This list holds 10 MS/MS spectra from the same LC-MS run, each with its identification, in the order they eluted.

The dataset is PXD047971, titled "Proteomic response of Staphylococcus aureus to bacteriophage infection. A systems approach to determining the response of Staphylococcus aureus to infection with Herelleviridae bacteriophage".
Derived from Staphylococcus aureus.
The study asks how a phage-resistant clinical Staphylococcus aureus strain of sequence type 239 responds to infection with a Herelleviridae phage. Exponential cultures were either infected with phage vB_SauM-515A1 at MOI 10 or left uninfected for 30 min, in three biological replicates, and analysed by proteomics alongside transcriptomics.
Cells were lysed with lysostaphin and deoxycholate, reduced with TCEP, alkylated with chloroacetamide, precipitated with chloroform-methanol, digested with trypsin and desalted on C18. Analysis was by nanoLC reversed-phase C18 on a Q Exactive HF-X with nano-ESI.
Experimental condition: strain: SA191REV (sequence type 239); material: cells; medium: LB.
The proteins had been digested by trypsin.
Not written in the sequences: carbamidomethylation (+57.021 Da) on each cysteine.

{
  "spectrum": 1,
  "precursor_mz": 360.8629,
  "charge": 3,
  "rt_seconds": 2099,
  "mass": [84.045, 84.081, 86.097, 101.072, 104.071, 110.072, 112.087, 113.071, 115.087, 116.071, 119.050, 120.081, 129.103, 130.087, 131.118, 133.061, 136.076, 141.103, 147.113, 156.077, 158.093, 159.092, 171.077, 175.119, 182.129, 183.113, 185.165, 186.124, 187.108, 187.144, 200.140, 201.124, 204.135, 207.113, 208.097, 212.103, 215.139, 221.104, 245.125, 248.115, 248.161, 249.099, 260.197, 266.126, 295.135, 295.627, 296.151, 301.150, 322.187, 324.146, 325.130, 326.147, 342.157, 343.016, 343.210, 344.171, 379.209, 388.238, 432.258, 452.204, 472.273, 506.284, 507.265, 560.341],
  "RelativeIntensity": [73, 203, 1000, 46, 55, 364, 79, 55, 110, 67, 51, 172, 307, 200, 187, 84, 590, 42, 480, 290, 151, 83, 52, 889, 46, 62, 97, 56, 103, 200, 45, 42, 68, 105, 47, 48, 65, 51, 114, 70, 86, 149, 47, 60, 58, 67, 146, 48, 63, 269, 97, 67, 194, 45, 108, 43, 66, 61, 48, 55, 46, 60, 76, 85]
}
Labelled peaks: 175.119 = y_1, 506.284 = y_4, 388.238 = y_6^2, 158.093 = y_1-NH3, 171.077 = b_2-CH4SO, 86.097 = imm L/I, 110.072 = imm H, 112.087 = imm R-NH3
Interpretation: M(+15.99)SALRPPHR [90%]
Calculated mass: 1079.5658 Da; Bond coverage: 3 of 8; Source protein: DEAD-box ATP-dependent RNA helicase CshA (cshA, Q99SH6)

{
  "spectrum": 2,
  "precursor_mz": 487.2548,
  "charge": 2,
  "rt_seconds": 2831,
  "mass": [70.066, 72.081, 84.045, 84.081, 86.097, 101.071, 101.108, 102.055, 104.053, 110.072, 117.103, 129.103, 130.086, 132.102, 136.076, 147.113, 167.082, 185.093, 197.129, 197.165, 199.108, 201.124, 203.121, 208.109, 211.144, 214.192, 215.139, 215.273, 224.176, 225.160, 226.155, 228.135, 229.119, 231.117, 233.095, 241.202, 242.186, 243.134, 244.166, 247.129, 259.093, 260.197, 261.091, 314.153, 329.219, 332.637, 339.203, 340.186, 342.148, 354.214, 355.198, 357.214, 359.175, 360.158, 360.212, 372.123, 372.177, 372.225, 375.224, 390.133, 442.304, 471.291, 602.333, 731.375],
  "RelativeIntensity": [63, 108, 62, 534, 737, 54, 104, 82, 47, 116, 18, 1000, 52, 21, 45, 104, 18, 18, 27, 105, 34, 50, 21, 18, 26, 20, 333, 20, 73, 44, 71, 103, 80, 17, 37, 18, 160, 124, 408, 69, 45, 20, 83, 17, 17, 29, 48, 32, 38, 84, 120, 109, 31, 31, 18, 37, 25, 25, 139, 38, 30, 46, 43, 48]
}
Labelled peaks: 147.113 = y_1, 244.166 = y_2, 372.225 = y_3, 471.291 = y_4, 602.333 = y_5, 731.375 = y_6, 243.134 = b_2, 372.177 = b_3, 129.103 = y_1-H2O, 130.086 = y_1-NH3, 226.155 = y_2-H2O, 354.214 = y_3-H2O, 355.198 = y_3-NH3, 215.139 = a_2, 342.148 = EMV-H2O internal, 359.175 = MVQ internal, 360.158 = EMV internal, 372.123 = EEM-H2O internal, 390.133 = EEM internal, 70.066 = imm P, 72.081 = imm V, 84.045 = imm E-H2O, 84.081 = imm K-NH3, 86.097 = imm L/I, 101.071 = imm Q, 101.108 = imm K, 102.055 = imm E, 104.053 = imm M
Interpretation: LEEMVQPK [99%]
Calculated mass: 972.4950 Da; Bond coverage: 6 of 7

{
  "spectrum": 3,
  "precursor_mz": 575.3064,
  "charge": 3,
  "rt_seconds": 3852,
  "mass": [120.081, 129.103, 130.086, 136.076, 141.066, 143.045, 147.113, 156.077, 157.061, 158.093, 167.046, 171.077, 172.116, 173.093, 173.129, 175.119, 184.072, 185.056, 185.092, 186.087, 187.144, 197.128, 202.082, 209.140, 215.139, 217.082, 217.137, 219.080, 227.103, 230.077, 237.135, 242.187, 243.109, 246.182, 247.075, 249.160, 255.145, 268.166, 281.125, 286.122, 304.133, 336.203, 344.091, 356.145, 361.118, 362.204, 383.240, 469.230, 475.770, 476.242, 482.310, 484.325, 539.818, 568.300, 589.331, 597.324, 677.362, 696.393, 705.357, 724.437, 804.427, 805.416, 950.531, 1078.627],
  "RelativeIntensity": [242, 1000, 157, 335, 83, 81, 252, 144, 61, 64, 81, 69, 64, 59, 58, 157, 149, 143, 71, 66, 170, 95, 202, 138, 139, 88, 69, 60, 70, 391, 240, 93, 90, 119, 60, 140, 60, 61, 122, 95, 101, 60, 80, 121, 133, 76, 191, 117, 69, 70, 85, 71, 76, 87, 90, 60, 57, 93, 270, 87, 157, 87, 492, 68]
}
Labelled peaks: 147.113 = y_1, 246.182 = y_2, 383.240 = y_3, 482.310 = y_4, 724.437 = y_6, 950.531 = y_8, 475.770 = y_8^2, 1078.627 = y_9, 539.818 = y_9^2, 230.077 = b_2, 361.118 = b_3, 129.103 = y_1-H2O, 130.086 = y_1-NH3, 344.091 = b_3-NH3, 202.082 = a_2, 286.122 = MAT-H2O internal, 304.133 = MAT internal, 336.203 = VHV internal, 356.145 = PEE internal, 469.230 = PEEI internal, 568.300 = PEEIV internal, 705.357 = PEEIVH internal
Interpretation: NDMATIKPEEIVHVK [99%]
Calculated mass: 1722.8975 Da; Bond coverage: 9 of 14

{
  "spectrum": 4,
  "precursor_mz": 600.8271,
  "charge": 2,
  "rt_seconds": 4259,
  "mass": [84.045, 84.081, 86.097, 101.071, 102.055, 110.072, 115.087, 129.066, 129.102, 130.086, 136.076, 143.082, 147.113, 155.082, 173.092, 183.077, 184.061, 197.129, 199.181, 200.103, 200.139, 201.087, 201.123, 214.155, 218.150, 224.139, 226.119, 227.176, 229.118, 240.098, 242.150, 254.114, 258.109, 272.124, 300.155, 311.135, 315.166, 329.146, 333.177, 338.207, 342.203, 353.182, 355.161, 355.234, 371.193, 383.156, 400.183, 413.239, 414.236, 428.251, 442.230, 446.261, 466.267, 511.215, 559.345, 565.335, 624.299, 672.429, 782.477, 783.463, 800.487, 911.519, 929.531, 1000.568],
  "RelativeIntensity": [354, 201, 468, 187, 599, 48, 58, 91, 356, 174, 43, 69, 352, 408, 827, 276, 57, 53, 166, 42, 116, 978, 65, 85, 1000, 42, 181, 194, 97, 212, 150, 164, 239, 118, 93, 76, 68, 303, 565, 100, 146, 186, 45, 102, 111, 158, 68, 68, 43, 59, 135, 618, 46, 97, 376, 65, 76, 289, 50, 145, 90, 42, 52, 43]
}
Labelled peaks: 147.113 = y_1, 218.150 = y_2, 333.177 = y_3, 446.261 = y_4, 559.345 = y_5, 672.429 = y_6, 800.487 = y_7, 929.531 = y_8, 1000.568 = y_9, 201.087 = b_2, 272.124 = b_3, 129.102 = y_1-H2O, 130.086 = y_1-NH3, 200.139 = y_2-H2O, 201.123 = y_2-NH3, 315.166 = y_3-H2O, 428.251 = y_4-H2O, 782.477 = y_7-H2O, 783.463 = y_7-NH3, 911.519 = y_8-H2O, 183.077 = b_2-H2O, 254.114 = b_3-H2O, 383.156 = b_4-H2O, 511.215 = b_5-H2O, 624.299 = b_6-H2O, 102.055 = a_1, 173.092 = a_2, 115.087 = AA-CO internal, 143.082 = AA internal, 199.181 = LI-CO internal, 214.155 = QL-CO internal, 227.176 = LI internal, 229.118 = LD internal, 240.098 = EQ-H2O internal, 242.150 = QL internal, 258.109 = EQ internal, 300.155 = LDA internal, 311.135 = AEQ-H2O internal, 329.146 = AEQ internal, 342.203 = ILD internal, 353.182 = EQL-H2O internal, 355.234 = QLI internal, 371.193 = EQL internal, 400.183 = AAEQ internal, 413.239 = ILDA internal, 442.230 = AEQL internal, 84.045 = imm E-H2O, 84.081 = imm K-NH3, 86.097 = imm L/I, 101.071 = imm Q
Interpretation: EAAEQLILDAK [99%]
Calculated mass: 1199.6398 Da; Bond coverage: 9 of 10; Source protein: 3-methyl-2-oxobutanoate hydroxymethyltransferase (panB, Q931E6)

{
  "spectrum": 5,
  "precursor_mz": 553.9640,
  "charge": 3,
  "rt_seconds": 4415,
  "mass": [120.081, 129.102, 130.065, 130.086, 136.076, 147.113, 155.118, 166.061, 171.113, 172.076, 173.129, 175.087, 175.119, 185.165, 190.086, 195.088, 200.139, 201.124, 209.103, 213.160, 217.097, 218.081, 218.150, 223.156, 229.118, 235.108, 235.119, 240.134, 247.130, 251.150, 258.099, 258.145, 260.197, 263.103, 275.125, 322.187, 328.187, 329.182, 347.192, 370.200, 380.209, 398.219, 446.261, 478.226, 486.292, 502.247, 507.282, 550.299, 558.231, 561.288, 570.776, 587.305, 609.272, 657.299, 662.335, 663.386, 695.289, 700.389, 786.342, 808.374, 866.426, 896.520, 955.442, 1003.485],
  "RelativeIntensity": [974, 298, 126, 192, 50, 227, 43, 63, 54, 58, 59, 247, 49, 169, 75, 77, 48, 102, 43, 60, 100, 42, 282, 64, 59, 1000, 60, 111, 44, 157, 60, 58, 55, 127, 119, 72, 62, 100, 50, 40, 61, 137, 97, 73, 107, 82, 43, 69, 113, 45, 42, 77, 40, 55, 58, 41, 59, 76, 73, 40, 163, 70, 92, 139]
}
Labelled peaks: 147.113 = y_1, 260.197 = y_2, 486.292 = y_4, 171.113 = b_2, 258.145 = b_3, 129.102 = y_1-H2O, 130.086 = y_1-NH3, 240.134 = b_3-H2O, 136.076 = imm Y
Interpretation: IGSLVMATTHYPELK [90%]
Calculated mass: 1658.8702 Da; Bond coverage: 5 of 14

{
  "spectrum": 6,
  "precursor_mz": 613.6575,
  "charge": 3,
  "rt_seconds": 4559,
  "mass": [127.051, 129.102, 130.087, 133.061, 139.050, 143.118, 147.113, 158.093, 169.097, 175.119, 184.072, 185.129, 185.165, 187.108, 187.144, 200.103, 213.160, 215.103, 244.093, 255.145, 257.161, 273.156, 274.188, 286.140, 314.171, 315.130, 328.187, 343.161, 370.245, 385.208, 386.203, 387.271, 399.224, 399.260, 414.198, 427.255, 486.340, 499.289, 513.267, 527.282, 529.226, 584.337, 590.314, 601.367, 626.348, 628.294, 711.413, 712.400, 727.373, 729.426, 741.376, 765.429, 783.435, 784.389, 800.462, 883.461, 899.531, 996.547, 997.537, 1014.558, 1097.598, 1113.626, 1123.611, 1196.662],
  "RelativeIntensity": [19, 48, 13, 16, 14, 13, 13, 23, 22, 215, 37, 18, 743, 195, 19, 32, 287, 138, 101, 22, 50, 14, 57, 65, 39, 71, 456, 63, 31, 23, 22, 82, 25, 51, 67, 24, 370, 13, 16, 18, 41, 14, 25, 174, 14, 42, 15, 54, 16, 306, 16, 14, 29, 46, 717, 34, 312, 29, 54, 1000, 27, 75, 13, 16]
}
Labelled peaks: 147.113 = y_1, 590.314 = y_6, 727.373 = y_7, 784.389 = y_8, 883.461 = y_9, 996.547 = y_10, 1097.598 = y_11, 1196.662 = y_12, 712.400 = y_14^2, 129.102 = y_1-H2O, 130.087 = y_1-NH3, 127.051 = b_2-H2O, 184.072 = b_3-H2O
Interpretation: GSGVDQVVTIVGHGAESVK [90%]
Calculated mass: 1837.9534 Da; Bond coverage: 9 of 18; Source protein: Bifunctional protein GlmU (glmU, Q99WA4)
Likely also present: LVDVAQDVIVR, 2+, precursor 613.86. Ions: 175.119 = y_1, 213.160 = b_2, 274.188 = y_2, 328.187 = b_3, 387.271 = y_3, 427.255 = b_4, 486.340 = y_4, 601.367 = y_5, 626.348 = b_6, 729.426 = y_6, 741.376 = b_7, 800.462 = y_7, 899.531 = y_8, 1014.558 = y_9, 1113.626 = y_10

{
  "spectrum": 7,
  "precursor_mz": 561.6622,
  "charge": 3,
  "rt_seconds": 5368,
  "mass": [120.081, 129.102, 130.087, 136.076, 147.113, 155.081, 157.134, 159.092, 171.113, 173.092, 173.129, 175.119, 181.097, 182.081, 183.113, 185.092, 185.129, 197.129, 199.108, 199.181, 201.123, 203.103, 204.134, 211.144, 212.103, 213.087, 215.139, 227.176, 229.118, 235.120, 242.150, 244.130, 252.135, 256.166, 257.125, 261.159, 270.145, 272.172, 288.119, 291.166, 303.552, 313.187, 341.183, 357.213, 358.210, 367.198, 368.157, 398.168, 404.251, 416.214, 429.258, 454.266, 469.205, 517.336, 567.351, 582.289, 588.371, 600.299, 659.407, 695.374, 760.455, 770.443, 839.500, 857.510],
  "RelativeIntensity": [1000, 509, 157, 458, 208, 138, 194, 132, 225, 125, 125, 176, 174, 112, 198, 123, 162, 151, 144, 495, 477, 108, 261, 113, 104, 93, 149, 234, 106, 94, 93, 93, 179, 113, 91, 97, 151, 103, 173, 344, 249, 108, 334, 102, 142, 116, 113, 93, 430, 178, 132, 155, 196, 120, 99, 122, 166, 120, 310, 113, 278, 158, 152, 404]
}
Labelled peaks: 147.113 = y_1, 204.134 = y_2, 291.166 = y_3, 404.251 = y_4, 517.336 = y_5, 588.371 = y_6, 659.407 = y_7, 760.455 = y_8, 857.510 = y_9, 429.258 = y_9^2, 227.176 = b_2, 129.102 = y_1-H2O, 130.087 = y_1-NH3, 839.500 = y_9-H2O, 695.374 = b_8-H2O, 199.181 = a_2, 242.150 = GAL internal, 244.130 = TAA internal, 252.135 = PTA-H2O internal, 256.166 = AAI internal, 257.125 = GAGA internal, 270.145 = PTA internal, 288.119 = TEG internal, 313.187 = AGAL internal, 341.183 = PTAA internal, 357.213 = TAAI internal, 454.266 = PTAAI internal, 567.351 = PTAAIL internal
Interpretation: IITEGAGALPTAAILSGK [99%]
Calculated mass: 1681.9614 Da; Bond coverage: 10 of 17; Source protein: L-threonine dehydratase catabolic TdcB (tdcB, Q99U50)

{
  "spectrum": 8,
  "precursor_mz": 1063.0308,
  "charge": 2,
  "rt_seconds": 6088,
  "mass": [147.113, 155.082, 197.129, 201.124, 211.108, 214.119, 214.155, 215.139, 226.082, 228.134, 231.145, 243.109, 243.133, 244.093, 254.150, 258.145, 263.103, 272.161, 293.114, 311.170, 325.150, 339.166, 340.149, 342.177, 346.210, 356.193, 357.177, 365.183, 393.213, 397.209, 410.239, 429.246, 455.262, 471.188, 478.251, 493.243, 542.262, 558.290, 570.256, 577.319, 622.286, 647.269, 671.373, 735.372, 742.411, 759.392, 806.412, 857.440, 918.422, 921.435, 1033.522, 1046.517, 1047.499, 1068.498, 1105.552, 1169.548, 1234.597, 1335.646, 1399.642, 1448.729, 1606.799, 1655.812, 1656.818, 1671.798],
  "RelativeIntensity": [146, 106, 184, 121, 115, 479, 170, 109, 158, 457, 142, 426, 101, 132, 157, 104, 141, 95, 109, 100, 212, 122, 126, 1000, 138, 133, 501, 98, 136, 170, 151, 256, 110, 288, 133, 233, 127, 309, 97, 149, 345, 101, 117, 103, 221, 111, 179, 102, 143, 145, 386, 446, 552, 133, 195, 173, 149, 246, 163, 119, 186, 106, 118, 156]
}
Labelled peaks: 147.113 = y_1, 346.210 = y_3, 493.243 = y_4, 622.286 = y_5, 735.372 = y_6, 806.412 = y_7, 921.435 = y_8, 1068.498 = y_9, 1169.548 = y_10, 1399.642 = y_12, 214.119 = b_2, 342.177 = b_3, 455.262 = b_4, 258.145 = y_2-NH3, 429.246 = y_4-CH4SO, 558.290 = y_5-CH4SO, 671.373 = y_6-CH4SO, 742.411 = y_7-CH4SO, 857.440 = y_8-CH4SO, 1105.552 = y_10-CH4SO, 1234.597 = y_11-CH4SO, 1335.646 = y_12-CH4SO, 1448.729 = y_13-CH4SO, 1606.799 = y_15-CH4SO, 325.150 = b_3-NH3, 254.150 = IGT-H2O internal, 272.161 = IGT internal, 356.193 = NQI internal
Interpretation: VNQIGTLTETFDAIEM(+15.99)AQK [99%]
Calculated mass: 2124.0409 Da; Bond coverage: 13 of 18; Source protein: Enolase (eno, O69174)

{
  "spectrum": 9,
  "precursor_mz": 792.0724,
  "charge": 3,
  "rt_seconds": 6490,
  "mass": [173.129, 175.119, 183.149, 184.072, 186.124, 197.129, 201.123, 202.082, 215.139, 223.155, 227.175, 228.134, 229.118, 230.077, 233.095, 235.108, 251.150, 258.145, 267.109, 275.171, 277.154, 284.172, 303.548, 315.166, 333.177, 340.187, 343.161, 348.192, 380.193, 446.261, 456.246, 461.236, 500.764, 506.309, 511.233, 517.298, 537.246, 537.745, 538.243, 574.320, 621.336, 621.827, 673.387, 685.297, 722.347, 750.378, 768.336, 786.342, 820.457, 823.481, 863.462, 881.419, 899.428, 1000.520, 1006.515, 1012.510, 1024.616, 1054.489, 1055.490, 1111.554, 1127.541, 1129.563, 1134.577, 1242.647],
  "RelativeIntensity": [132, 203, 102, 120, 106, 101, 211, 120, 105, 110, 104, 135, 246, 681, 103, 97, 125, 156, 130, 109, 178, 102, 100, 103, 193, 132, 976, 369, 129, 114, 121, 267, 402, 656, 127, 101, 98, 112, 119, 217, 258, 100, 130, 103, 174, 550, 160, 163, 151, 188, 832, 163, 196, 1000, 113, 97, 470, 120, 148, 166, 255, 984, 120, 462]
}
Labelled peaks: 275.171 = y_2, 461.236 = y_4, 574.320 = y_5, 673.387 = y_6, 820.457 = y_7, 1006.515 = y_9, 1134.577 = y_11, 201.123 = b_2, 685.297 = b_6, 786.342 = b_7, 899.428 = b_8, 1012.510 = b_9, 1127.541 = b_10, 258.145 = y_2-NH3, 538.243 = b_5-H2O, 768.336 = b_7-H2O, 881.419 = b_8-H2O, 173.129 = a_2
Interpretation: SLSHMETLIDLGADAFVIGEQK [99%]
Calculated mass: 2373.1886 Da; Bond coverage: 13 of 21

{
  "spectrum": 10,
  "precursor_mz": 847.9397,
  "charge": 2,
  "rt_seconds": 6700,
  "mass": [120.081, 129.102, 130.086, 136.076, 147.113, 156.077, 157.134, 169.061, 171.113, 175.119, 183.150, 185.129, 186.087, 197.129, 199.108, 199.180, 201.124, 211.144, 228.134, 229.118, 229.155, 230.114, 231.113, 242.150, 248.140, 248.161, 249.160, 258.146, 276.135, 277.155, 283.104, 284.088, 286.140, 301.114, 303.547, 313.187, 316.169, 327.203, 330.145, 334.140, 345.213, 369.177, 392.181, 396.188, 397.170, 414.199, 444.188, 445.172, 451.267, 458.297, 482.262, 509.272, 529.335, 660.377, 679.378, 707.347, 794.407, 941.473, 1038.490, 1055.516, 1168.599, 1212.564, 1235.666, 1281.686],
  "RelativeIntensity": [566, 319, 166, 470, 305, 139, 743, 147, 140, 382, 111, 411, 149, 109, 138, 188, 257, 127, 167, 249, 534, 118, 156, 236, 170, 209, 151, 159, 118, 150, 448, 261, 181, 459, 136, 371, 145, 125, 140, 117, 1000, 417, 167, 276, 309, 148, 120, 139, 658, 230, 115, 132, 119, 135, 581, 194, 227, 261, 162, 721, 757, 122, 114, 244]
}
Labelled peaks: 175.119 = y_1, 451.267 = y_3, 679.378 = y_5, 794.407 = y_6, 941.473 = y_7, 1055.516 = y_8, 1168.599 = y_9, 1281.686 = y_10, 186.087 = b_2, 301.114 = b_3, 414.199 = b_4, 1038.490 = y_8-NH3, 169.061 = b_2-NH3, 283.104 = b_3-H2O, 284.088 = b_3-NH3, 396.188 = b_4-H2O, 397.170 = b_4-NH3, 509.272 = b_5-H2O, 201.124 = DL-CO internal, 228.134 = IN internal, 229.118 = DL internal, 249.160 = YI-CO internal, 277.155 = YI internal, 286.140 = GDL internal, 392.181 = LDY internal, 120.081 = imm F, 136.076 = imm Y
Interpretation: QGDLLINFDLDYIR [99%]
Calculated mass: 1693.8675 Da; Bond coverage: 10 of 13; Source protein: PTS system glucose-specific EIICBA component (ptsG, Q99X32)
Likely also present: AIQFADIYLMALPTK, 2+, precursor 847.97. Ions: 147.113 = y_1, 185.129 = b_2, 248.161 = y_2, 313.187 = b_3, 345.213 = y_3, 458.297 = y_4, 529.335 = y_5, 660.377 = y_6, 1235.666 = y_11